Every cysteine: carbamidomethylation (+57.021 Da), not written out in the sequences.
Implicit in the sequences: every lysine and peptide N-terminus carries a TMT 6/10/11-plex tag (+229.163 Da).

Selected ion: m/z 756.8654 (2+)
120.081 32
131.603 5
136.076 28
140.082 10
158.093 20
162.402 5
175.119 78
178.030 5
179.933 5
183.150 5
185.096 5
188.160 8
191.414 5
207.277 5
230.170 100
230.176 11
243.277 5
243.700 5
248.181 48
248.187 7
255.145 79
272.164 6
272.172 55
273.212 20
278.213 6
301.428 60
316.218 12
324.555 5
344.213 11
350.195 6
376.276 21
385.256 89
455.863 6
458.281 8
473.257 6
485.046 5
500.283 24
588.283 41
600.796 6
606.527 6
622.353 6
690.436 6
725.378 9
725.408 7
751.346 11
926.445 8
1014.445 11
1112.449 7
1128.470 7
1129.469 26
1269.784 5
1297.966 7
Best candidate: NEN[Deamidated]YFDDIPR
Confidence: 0.99
Other contenders: none in contention
Mods: deamidation on N3
Chemical formula: C64[13C]4H98N15[15N]O23
Calculated mass: 1511.7095 Da
Share of listed intensity explained: 61%
Cleavages seen: 8 of 9
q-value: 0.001
Fragment annotation:
* 120.081 = imm(F)
* 136.076 = imm(Y)
* 158.093 = y1-NH3
* 175.119 = y1
* 230.170 = intact tag
* 255.145 = y2-NH3
* 272.172 = y2
* 316.218 = a1
* 344.213 = b1
* 385.256 = y3
* 473.257 = b2
* 500.283 = y4
* 588.283 = b3
* 751.346 = b4
* 1128.470 = b7

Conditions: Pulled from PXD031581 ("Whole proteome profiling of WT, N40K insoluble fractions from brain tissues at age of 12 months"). Organism of origin: Mus musculus. The sample: run type: fraction series; material: hippocampus; time: 12 months of age; extract: RIPA-insoluble fraction (8 M urea, 2% SDS); tmt mix: wild type and N40K transgenic; fraction: 15. Digestion: trypsin. The fragmentation method was HCD, and the measurements were made on Q Exactive HF.